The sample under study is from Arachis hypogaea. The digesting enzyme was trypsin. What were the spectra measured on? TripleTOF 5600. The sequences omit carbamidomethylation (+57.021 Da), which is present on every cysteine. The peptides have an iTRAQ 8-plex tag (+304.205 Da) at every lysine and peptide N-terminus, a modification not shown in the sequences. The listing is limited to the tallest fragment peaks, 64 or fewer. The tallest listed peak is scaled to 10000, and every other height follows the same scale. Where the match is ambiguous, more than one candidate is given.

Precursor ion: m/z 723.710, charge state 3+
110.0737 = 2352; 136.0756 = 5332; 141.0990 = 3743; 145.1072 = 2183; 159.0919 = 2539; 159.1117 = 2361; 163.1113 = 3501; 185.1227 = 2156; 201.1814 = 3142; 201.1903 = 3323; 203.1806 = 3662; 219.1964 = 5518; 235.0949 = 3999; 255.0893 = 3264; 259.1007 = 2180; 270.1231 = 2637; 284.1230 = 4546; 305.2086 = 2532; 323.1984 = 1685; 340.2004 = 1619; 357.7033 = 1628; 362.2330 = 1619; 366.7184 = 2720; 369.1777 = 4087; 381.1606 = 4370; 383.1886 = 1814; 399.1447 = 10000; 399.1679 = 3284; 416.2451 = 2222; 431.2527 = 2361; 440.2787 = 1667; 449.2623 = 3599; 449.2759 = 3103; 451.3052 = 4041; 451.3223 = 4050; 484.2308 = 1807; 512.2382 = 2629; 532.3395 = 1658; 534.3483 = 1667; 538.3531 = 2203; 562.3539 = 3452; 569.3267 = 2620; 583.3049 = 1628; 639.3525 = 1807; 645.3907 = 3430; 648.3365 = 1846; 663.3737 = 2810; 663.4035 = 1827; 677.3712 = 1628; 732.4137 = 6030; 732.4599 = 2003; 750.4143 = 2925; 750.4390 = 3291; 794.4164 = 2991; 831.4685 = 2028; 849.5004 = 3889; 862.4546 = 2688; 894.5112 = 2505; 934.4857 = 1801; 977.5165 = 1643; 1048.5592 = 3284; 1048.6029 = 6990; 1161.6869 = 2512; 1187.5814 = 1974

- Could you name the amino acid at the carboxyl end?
  Aspartate, D.

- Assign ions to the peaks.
  b8 1048.6029, b5-H2O 732.4137, immonium Y 136.0756, y2 235.0949, b6 849.5004, b2 449.2623, b3 562.3539, b4-H2O 645.3907, b5 750.4390, internal PADDL 512.2382, b9 1161.6869, b2-H2O 431.2527, b4 663.4035, b1 362.2330

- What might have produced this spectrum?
  GSITSVQAIYVPADDLTD [very high, 99%]

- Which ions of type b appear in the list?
  b1, b2, b3, b4, b5, b6, b8 and b9.

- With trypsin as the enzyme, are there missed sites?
  There are none.